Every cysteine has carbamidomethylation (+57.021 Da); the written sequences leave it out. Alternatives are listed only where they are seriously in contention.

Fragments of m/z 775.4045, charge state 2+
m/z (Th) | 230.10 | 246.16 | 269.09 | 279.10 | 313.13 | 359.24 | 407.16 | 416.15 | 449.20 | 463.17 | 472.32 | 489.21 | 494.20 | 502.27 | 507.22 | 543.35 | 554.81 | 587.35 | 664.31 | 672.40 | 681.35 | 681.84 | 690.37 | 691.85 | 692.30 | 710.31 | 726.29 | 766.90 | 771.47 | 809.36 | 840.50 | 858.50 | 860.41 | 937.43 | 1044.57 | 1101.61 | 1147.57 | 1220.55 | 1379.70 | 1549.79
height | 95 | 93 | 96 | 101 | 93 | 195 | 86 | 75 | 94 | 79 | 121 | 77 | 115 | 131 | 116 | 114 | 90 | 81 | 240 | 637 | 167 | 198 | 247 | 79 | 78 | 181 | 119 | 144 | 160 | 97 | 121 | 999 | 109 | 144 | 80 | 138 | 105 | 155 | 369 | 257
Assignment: AVYDGWSVEALLAR (prob. 0.99)
Modified residues: none
Chemical formula: C71H108N18O21
Monoisotopic mass: 1548.7936 Da
Precursor mass error: +0.5 ppm
Cleavages seen: 9 of 13
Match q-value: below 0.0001
Explained peaks:
y2: 246.16
internal YD: 279.10
y3: 359.24
b4: 449.20
y4: 472.32
a6: 664.31
y6: 672.40
y12-H2O²⁺: 681.35
y12-NH3²⁺: 681.84
b6: 692.30
prec-NH3²⁺: 766.90
y7: 771.47
y8-H2O: 840.50
y8: 858.50
b8-H2O: 860.41
y9: 1044.57
y10: 1101.61
y12: 1379.70
prec: 1549.79

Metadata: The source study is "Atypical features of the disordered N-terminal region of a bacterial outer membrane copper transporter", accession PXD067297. Organism(s): Caulobacter vibrioides NA1000. Caulobacter vibrioides strains with mutated or truncated PcoB (outer membrane copper transporter) and PcoA were compared by proteomics of periplasmic/outer membrane fractions. The study asks how the PcoB N-terminal domain affects PcoA and PcoB abundance and stability. Sample conditions: strain: NA1000; medium: PYE. Digest: trypsin. The mass spectrometer used for acquisition was timsTOF Pro.